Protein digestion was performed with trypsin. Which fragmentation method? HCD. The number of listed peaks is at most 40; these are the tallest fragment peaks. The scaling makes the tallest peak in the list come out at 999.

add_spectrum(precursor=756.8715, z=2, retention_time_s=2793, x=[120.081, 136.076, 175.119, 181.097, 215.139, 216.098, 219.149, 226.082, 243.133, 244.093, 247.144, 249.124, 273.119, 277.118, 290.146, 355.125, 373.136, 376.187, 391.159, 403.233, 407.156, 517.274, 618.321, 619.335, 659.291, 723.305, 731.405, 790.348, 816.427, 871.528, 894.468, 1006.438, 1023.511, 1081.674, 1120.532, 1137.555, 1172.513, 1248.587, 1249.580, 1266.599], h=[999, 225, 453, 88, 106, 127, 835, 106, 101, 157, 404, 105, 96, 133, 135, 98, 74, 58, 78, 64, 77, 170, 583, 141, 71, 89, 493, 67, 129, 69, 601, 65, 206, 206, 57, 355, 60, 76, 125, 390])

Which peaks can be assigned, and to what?
175.119 y1, 290.146 y2, 403.233 y3, 517.274 y4, 618.321 y5, 731.405 y6, 894.468 y7, 1023.511 y8, 1137.555 y9, 1266.599 y10, 247.144 b2, 376.187 b3, 273.119 y2-NH3, 1120.532 y9-NH3, 1248.587 y10-H2O, 1249.580 y10-NH3, 219.149 a2, 215.139 IT internal, 216.098 TN internal, 226.082 EN-H2O internal, 244.093 EN internal, 249.124 FE-CO internal, 277.118 FE internal, 355.125 ENE-H2O internal, 373.136 ENE internal, 391.159 FEN internal, 407.156 NEY internal, 120.081 imm. F, 136.076 imm. Y

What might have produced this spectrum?
VFENEYITNIDR [0.99]

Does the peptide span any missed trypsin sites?
Missed cleavages: none.